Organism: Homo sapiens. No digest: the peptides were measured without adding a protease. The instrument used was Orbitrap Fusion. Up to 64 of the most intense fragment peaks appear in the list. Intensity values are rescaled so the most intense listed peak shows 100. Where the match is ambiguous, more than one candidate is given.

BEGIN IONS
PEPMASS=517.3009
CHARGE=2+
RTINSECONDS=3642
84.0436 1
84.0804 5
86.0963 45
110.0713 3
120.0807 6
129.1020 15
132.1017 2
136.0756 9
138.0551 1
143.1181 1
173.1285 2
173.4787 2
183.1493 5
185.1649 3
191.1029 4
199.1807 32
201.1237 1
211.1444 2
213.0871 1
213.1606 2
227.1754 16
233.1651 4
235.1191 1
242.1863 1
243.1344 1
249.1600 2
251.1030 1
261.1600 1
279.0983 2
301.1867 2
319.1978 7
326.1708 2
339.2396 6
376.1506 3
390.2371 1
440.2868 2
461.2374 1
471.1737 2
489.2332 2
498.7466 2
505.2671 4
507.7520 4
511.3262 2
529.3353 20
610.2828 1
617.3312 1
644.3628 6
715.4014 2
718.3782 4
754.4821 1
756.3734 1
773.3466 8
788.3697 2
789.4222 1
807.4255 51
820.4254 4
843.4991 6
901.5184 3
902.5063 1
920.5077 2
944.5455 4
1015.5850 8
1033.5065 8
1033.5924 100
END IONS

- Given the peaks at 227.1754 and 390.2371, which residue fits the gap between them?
  The separation is 163.0617, consistent with tyrosine (Y) at residue mass 163.0633.

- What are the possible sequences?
  LIYDPIKTA
How sure: firm

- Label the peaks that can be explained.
  m/z 84.0804: imm. K-17
m/z 86.0963: imm. L/I
m/z 136.0756: imm. Y
m/z 183.1493: internal-PI-28
m/z 191.1029: y(2)
m/z 199.1807: a(2)
m/z 211.1444: internal-PI
m/z 213.0871: internal-DP
m/z 227.1754: b(2)
m/z 242.1863: internal-IK
m/z 251.1030: internal-YD-28
m/z 279.0983: internal-YD
m/z 301.1867: y(3)-18
m/z 319.1978: y(3)
m/z 326.1708: internal-DPI
m/z 339.2396: internal-PIK
m/z 376.1506: internal-YDP
m/z 390.2371: b(3)
m/z 440.2868: internal-PIKT
m/z 489.2332: internal-IYDP
m/z 505.2671: b(4)
m/z 511.3262: y(5)-18
m/z 529.3353: y(5)
m/z 644.3628: y(6)
m/z 715.4014: b(6)
m/z 789.4222: y(7)-18
m/z 807.4255: y(7)
m/z 843.4991: b(7)
m/z 902.5063: y(8)-18
m/z 920.5077: y(8)
m/z 944.5455: b(8)
m/z 1033.5924: prec

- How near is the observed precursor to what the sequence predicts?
  The error is +1.6 ppm, given a calculated m/z of 517.3001.

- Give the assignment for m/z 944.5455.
  m/z 944.5455 is assigned as b(8), that is, the first 8 residues (LIYDPIKT), charge 1+.